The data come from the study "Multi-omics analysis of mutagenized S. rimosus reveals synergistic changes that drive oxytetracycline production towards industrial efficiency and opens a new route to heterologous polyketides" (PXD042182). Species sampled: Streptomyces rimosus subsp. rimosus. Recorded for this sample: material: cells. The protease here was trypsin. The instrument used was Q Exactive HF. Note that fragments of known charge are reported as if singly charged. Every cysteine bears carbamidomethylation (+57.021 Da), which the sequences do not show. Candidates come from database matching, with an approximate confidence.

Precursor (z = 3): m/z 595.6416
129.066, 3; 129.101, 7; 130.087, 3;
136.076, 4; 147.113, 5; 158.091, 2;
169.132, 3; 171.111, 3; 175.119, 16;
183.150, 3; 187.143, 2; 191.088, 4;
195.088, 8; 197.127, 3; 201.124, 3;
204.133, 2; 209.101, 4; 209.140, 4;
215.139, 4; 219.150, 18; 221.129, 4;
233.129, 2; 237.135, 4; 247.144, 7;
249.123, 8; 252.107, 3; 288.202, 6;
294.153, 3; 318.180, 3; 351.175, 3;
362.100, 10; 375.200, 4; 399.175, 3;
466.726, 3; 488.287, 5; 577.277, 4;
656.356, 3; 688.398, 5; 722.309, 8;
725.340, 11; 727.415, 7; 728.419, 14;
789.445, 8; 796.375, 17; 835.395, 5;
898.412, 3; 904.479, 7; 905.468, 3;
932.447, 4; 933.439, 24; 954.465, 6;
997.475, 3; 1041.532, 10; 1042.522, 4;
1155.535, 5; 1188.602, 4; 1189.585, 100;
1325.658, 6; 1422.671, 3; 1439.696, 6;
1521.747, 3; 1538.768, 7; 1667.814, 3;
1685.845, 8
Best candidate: VFVNHFHDTSLIAER (0.99)
Molecular formula: C81H121N23O23
Calculated mass: 1783.9006 Da
Bonds covered: 12 of 14
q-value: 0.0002
Source protein: Phosphinothricin N-acetyltransferase (bar, A0ABY3ZBT8)
Protein positions: 207-221
Observed mass: 1783.903 Da
Residues whose order the peaks leave open: S10-L11, A13-E14
Fragment matches:
175.119: y_1
375.200: y_3
488.287: y_4
688.398: y_6
789.445: y_7
904.479: y_8
1041.532: y_9
1188.602: y_10
1325.658: y_11
1439.696: y_12
1538.768: y_13
1685.845: y_14
247.144: b_2
158.091: y_1-NH3
1422.671: y_12-NH3
1521.747: y_13-NH3
1667.814: y_14-H2O
219.150: a_2
351.175: internal VNH
399.175: internal NHF